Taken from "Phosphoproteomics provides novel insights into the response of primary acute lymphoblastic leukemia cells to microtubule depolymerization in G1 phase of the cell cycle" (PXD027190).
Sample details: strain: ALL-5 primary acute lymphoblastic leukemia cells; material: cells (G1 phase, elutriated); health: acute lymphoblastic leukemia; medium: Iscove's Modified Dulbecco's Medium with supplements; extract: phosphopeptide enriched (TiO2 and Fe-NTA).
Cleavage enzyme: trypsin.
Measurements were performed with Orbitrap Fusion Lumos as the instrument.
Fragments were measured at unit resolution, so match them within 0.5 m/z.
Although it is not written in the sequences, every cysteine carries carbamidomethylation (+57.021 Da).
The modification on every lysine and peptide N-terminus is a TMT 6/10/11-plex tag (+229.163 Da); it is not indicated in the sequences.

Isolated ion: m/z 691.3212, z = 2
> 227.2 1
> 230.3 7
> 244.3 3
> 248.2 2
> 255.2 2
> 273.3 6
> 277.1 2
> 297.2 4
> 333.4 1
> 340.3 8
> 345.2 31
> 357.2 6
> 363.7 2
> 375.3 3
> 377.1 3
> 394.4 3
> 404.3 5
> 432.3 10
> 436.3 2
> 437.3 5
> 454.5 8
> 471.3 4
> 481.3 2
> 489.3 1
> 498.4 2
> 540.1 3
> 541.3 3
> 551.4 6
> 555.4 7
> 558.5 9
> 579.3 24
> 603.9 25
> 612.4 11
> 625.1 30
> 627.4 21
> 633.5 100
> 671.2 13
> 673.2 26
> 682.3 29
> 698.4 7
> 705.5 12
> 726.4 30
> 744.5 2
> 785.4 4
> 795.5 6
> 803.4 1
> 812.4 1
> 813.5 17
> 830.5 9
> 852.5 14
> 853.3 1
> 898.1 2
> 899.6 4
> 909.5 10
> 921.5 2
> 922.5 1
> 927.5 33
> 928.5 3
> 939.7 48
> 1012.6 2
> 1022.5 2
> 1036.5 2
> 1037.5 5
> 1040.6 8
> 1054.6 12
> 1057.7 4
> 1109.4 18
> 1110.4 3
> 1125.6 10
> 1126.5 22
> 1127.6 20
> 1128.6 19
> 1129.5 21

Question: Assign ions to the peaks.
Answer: 1037.5 = y8; 345.2 = b1; 432.3 = b2; 579.3 = b3; 726.4 = b4; 813.5 = b5; 927.5 = b6; 1040.6 = b7; 244.3 = y2-H3PO4; 357.2 = y3-H3PO4; 437.3 = y3-H2O; 471.3 = y4-H3PO4; 558.5 = y5-H3PO4; 705.5 = y6-H3PO4; 785.4 = y6-H2O; 852.5 = y7-H3PO4; 939.7 = y8-H3PO4; 795.5 = b5-H2O; 909.5 = b6-H2O; 1022.5 = b7-H2O; 404.3 = a2; 551.4 = a3; 698.4 = a4; 682.3 = precursor-H2O++; 853.3 = y7-H3PO4 M+1; 928.5 = b6 M+1

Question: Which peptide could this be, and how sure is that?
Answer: DSFFSNIS[Phospho]R, confident

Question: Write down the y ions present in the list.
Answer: y8.

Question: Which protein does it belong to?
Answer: TBC1 domain family member 5 (TBC1D5, Q92609), residues 563 to 571.

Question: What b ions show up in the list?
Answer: b1, b2, b3, b4, b5, b6 and b7.

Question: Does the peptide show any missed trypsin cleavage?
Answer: None present.